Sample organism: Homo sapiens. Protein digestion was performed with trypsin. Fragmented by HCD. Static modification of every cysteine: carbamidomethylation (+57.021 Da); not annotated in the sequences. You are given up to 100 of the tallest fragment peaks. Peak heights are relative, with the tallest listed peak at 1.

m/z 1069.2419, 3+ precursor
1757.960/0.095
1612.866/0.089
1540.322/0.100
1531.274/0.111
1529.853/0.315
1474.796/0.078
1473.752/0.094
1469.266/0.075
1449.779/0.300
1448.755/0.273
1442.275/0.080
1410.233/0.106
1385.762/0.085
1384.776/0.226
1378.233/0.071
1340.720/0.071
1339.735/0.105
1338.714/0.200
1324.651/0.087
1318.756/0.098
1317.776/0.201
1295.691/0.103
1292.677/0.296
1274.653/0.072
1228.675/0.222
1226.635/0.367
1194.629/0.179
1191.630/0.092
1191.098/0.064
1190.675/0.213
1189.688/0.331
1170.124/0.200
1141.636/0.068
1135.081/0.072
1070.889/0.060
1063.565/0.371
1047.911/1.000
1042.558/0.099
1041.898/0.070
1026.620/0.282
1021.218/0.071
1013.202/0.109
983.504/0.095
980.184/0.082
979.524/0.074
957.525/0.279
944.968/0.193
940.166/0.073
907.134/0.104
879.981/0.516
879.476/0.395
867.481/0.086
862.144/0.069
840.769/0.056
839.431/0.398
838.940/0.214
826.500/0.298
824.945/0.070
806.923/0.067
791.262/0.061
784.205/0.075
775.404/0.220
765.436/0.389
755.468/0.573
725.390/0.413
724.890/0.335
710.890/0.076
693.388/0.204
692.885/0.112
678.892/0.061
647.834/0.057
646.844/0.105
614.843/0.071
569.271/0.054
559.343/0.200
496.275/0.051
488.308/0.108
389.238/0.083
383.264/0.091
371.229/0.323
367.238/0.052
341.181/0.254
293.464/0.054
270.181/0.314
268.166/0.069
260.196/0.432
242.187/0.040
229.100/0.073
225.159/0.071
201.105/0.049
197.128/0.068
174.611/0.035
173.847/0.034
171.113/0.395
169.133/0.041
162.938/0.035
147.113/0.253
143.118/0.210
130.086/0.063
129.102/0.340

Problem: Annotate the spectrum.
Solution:
* 129.102 = y1-H2O
* 130.086 = y1-NH3
* 143.118 = a2
* 147.113 = y1
* 169.133 = int VP-CO
* 171.113 = b2
* 197.128 = int VP
* 201.105 = int PM-CO
* 229.100 = int PM
* 242.187 = a3
* 260.196 = y2
* 268.166 = int APV
* 270.181 = b3
* 341.181 = int PDK
* 371.229 = y3-H2O
* 383.264 = b4
* 389.238 = y3
* 488.308 = y4
* 496.275 = int PVAVE
* 559.343 = y5
* 569.271 = int PMPDK
* 646.844 = b12(2+)
* 724.890 = b14(2+)
* 725.390 = b14(2+) isotope
* 755.468 = y7
* 765.436 = y14(2+)
* 826.500 = y8
* 838.940 = b16(2+)
* 867.481 = b8
* 879.476 = y16(2+)
* 879.981 = y16(2+) isotope
* 944.968 = b18(2+)
* 957.525 = y18(2+)
* 1026.620 = y10
* 1047.911 = precursor-CH4SO(3+)
* 1063.565 = y20(2+)
* 1170.124 = y22(2+)
* 1189.688 = y11
* 1228.675 = b12-CH4SO
* 1274.653 = b24(2+)
* 1292.677 = b12
* 1317.776 = y12
* 1338.714 = y25(2+)
* 1384.776 = b14-CH4SO
* 1448.755 = b14
* 1473.752 = b28(2+)
* 1529.853 = y14
* 1612.866 = b16-CH4SO
* 1757.960 = y16

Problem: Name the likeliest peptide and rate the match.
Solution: {"AVVLM(ox)SHLGRPDGVPMPDKYSLAPVAVELK": 0.99}

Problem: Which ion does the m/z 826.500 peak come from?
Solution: m/z 826.500 corresponds to y8, i.e. the last 8 residues (APVAVELK), charge 1+.

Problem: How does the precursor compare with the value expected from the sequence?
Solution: Using the theoretical m/z of 1069.2419, one obtains an error of 0.0 ppm.